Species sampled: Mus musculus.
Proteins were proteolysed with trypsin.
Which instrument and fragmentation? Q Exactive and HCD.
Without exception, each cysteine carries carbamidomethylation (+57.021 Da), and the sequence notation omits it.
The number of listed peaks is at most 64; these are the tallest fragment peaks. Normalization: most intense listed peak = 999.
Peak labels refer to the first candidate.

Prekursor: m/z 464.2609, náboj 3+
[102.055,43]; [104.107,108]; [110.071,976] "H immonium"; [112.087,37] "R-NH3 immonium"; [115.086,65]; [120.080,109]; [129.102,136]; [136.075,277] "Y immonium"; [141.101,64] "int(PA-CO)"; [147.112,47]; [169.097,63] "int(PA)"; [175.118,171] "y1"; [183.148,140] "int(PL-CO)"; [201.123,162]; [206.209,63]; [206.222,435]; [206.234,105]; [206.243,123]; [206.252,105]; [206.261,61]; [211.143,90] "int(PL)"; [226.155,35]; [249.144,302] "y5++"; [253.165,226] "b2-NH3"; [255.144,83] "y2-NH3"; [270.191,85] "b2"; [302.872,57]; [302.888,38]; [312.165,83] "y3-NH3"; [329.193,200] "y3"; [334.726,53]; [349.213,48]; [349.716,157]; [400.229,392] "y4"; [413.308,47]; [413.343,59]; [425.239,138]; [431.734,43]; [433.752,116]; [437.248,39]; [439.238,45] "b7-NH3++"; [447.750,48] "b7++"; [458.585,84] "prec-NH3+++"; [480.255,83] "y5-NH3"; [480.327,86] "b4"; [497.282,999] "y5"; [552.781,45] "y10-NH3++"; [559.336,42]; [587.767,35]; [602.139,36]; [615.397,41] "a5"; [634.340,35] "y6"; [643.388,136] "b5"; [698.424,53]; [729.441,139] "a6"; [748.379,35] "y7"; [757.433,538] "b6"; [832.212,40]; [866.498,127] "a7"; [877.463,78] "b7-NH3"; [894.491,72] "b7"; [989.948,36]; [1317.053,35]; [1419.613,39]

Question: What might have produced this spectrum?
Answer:
1. LRPLYNHPAGPR (0.99)

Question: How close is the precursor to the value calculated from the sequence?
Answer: Calc. m/z 464.2616, error -1.5 ppm.

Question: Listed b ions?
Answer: b2, b4, b5, b6 and b7.

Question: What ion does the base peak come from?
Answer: The signal at m/z 497.282 is annotated y5: the last 5 residues (PAGPR), charge 1+.

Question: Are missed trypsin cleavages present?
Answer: Zero missed sites.